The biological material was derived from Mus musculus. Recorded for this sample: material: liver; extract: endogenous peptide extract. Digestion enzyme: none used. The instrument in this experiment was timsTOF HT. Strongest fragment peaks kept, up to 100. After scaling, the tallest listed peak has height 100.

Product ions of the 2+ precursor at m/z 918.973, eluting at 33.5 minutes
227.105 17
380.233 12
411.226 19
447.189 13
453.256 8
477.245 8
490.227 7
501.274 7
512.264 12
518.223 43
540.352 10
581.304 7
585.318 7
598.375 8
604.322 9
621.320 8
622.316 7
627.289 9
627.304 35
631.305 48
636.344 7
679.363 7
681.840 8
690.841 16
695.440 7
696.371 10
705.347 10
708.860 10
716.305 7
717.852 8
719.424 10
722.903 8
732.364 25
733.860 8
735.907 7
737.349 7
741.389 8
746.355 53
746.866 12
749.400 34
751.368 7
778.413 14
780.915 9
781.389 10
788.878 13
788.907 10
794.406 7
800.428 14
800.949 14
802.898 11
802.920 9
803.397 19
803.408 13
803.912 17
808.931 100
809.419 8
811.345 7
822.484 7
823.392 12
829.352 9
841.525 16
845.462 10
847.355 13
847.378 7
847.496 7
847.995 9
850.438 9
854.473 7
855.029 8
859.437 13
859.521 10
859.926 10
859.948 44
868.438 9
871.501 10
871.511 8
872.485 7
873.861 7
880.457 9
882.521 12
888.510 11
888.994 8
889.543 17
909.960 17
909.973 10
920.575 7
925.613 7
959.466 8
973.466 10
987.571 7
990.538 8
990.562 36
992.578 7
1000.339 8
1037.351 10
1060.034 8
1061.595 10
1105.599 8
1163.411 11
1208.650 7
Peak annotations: y7 822.484; y9 990.562; y10 1105.599; y15²⁺ 808.931; b4 447.189; b5 518.223; b6 631.305; b7 732.364; b8 847.378; b14²⁺ 746.355; b15²⁺ 802.898; b16²⁺ 859.437; y15-NH3²⁺ 800.428; b14-H2O²⁺ 737.349; b16-H2O²⁺ 850.438; a5 490.227; precursor-H2O²⁺ 909.973; int(PEAL) 411.226; int(YKGQ) 477.245; b15²⁺+i 803.397
Rank 1: GYPEALTDPAYKGQILT [99%]
Chemical formula: C84H129N19O27
Calculated mass: 1835.9305 Da
Share of listed intensity explained: 35%
Bonds covered: 10 of 16
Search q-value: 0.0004
Source protein: Carbamoyl-phosphate synthase [ammonia], mitochondrial (Cps1, Q8C196)
Protein positions: 79-95
Taxon: Mus musculus
Precursor neutral mass: 1835.931 Da